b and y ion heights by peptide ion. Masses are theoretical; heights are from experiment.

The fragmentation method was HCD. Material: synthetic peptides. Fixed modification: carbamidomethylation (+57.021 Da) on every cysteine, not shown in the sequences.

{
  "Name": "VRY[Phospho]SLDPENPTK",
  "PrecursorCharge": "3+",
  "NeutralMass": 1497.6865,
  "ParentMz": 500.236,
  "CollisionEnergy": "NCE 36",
  "moz": [147.1128, 248.1605, 256.1768, 293.6229, 343.1794, 345.2133, 350.1649, 407.6784, 459.2562, 499.2065, 586.2385, 588.2988, 685.3515, 699.3226, 700.3163, 800.3785, 814.3495],
  "intensity": [18, 13, 10, 16, 53, 64, 2, 4, 40, 19, 79, 27, 100, 35, 6, 11, 85],
  "assignment": ["y1", "y2", "b2", "b4^2+", "y6^2+", "y3", "b5^2+", "b6^2+", "y4", "b3", "b4", "y5", "y6", "b5", "y11^2+", "y7", "b6"]
}

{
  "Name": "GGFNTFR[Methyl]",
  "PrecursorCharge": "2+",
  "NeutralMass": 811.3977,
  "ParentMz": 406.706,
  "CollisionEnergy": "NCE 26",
  "moz": [115.0502, 189.1346, 262.1186, 336.2030, 349.6847, 376.1616, 437.2507, 551.2936, 698.3621],
  "intensity": [6, 15, 18, 19, 7, 2, 48, 100, 11],
  "assignment": ["b2", "y1", "b3", "y2", "y5^2+", "b4", "y3", "y4", "y5"]
}

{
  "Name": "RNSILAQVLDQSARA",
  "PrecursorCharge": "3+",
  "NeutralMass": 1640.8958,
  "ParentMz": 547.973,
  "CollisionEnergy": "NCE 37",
  "moz": [236.1373, 246.1561, 271.1513, 292.6794, 317.1932, 328.1979, 358.1833, 392.2272, 404.2252, 441.7614, 471.2674, 532.2838, 584.3515, 647.3107, 655.3886, 760.3948, 783.4471, 859.4632, 882.5156, 987.5218, 1058.5588, 1110.6266],
  "intensity": [4, 7, 2, 8, 11, 15, 10, 3, 25, 2, 47, 70, 80, 94, 56, 82, 100, 34, 23, 4, 3, 3],
  "assignment": ["b4^2+", "y2", "b2", "b5^2+", "y3", "b6^2+", "b3", "b7^2+", "y4", "b8^2+", "b4", "y5", "b5", "y6", "b6", "y7", "b7", "y8", "b8", "y9", "y10", "b10"]
}

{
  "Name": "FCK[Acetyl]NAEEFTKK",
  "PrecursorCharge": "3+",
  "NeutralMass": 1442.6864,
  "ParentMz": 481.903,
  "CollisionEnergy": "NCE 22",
  "moz": [147.1128, 262.1656, 275.2078, 296.6310, 308.1064, 326.6869, 332.1496, 376.2554, 391.2082, 396.6709, 426.7267, 461.1922, 478.2119, 483.7482, 523.3239, 568.8010, 592.2548, 648.8163, 652.3665, 663.2919, 781.4091, 792.3345, 852.4462, 921.3771, 966.4891],
  "intensity": [10, 7, 4, 8, 19, 14, 19, 13, 9, 12, 11, 4, 10, 14, 38, 100, 35, 79, 56, 33, 14, 13, 4, 5, 2],
  "assignment": ["y1", "y4^2+", "y2", "b4^2+", "b2", "y5^2+", "b5^2+", "y3", "y6^2+", "b6^2+", "y7^2+", "b7^2+", "b3", "y8^2+", "y4", "y9^2+", "b4", "y10^2+", "y5", "b5", "y6", "b6", "y7", "b7", "y8"]
}